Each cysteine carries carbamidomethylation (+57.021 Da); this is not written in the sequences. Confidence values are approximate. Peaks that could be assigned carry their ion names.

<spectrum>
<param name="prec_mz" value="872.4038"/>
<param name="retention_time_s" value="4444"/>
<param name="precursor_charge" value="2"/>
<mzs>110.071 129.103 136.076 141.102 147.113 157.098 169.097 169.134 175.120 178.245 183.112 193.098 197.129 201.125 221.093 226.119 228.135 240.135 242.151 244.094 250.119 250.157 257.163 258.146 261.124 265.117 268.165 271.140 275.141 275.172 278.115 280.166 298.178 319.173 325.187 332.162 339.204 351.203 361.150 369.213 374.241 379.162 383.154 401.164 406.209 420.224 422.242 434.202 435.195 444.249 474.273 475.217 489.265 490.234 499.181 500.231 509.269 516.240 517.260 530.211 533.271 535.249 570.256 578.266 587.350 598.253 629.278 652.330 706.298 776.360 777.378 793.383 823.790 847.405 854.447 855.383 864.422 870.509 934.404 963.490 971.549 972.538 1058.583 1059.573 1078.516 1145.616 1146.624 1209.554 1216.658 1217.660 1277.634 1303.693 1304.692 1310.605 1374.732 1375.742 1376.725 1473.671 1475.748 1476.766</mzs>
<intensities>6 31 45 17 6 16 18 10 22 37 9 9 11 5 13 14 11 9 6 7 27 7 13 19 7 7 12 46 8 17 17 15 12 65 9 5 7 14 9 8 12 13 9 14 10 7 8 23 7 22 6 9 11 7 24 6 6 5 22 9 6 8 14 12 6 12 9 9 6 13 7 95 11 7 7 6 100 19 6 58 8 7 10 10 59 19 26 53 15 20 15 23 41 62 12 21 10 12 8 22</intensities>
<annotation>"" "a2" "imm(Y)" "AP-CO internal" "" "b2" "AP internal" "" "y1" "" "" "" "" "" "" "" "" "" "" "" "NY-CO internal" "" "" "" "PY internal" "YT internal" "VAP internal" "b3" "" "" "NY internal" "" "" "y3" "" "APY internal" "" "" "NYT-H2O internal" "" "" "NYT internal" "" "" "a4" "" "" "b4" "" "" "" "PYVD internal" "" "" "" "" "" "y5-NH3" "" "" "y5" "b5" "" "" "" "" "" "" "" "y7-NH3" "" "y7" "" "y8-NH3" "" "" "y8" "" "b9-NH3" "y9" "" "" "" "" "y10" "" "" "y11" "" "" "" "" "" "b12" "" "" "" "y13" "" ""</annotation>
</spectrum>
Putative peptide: GVNYTMDVAPYVDSGR (99%)
Modified residues: none
Theoretical neutral mass: 1742.7934 Da
Precursor mass error: -0.2 ppm
Intensity explained: 51%
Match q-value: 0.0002
From protein: Copper amine oxidase-like protein (Moth_2343, Q2RG10)
Location: 641-656
Measured neutral mass: 1742.793 Da
Cleavage: one end was not made by the enzyme
Order taken from the database: G1-V2, P10-Y11, S14-G15

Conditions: This sample is of Moorella thermoacetica ATCC 39073 origin. The sample: strain: ATCC 39073. The digestion used trypsin. Peptides were fragmented with HCD and the spectra were recorded on Orbitrap Fusion Lumos.